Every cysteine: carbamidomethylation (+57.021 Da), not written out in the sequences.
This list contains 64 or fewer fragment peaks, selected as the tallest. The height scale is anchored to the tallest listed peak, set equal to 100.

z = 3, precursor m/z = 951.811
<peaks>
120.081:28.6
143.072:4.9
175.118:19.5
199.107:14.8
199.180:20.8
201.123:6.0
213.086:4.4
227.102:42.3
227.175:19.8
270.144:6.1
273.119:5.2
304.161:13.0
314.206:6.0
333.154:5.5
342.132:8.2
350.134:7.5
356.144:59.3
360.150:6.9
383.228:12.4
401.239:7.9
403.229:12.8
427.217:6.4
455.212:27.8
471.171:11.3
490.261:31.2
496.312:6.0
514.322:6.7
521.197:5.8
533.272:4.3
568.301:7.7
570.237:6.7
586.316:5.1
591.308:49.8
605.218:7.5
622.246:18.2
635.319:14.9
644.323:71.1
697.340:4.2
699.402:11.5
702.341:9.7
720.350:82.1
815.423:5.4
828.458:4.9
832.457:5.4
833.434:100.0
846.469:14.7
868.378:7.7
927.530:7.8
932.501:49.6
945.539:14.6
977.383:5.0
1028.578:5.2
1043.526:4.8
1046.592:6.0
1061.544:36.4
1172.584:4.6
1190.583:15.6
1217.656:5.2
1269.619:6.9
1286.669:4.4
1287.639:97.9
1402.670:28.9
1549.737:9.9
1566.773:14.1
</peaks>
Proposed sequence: ILSSLGQFVTGNSFDPEEVIETSVER
Posterior probability: 99%
Mods: none
Elemental formula: C125H197N31O45
Intensity explained: 91%
Backbone bonds with an ion: 22 of 25
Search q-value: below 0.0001
Protein: PsbP C-terminal domain-containing protein (AXG93_3310s1230, A0A176W0Y3)
Residues: 203-228
Order taken from the database: G6-Q7, G11-N12
Peak annotations:
175.12  y1
304.16  y2
403.23  y3
490.26  y4
591.31  y5
720.35  y6
833.43  y7
932.50  y8
1061.54  y9
1190.58  y10
1287.64  y11
644.32  y11++
1402.67  y12
1549.74  y13
227.18  b2
314.21  b3
401.24  b4
514.32  b5
699.40  b7
846.47  b8
945.54  b9
1046.59  b10
1217.66  b12
1566.77  b15
702.34  y6-H2O
815.42  y7-H2O
1043.53  y9-H2O
1172.58  y10-H2O
1269.62  y11-H2O
635.32  y11-H2O++
383.23  b4-H2O
496.31  b5-H2O
828.46  b8-H2O
927.53  b9-H2O
1028.58  b10-H2O
1286.67  b13-H2O
199.18  a2
199.11  int(PE-CO)
201.12  int(LS)
213.09  int(DP)
227.10  int(PE)
273.12  int(TGN)
333.15  int(GQF)
350.13  int(SFD)
356.14  int(PEE)
360.15  int(TGNS)
455.21  int(PEEV)
471.17  int(DPEE)
697.34  int(PEEVIE)
120.08  immonium F

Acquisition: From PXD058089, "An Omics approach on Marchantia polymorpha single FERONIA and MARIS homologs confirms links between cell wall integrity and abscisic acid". The biological material was derived from Marchantia polymorpha. Experimental condition: run type: fraction series; material: thallus with rhizoids; pooled conditions: Tak-1, Tak-2, Mpfer-1, Mpmri-1; extract: strong cation exchange fractionation; fraction: SCX fraction 8. Protein digestion was performed with trypsin. Instrument: Q Exactive Plus; fragmentation: HCD.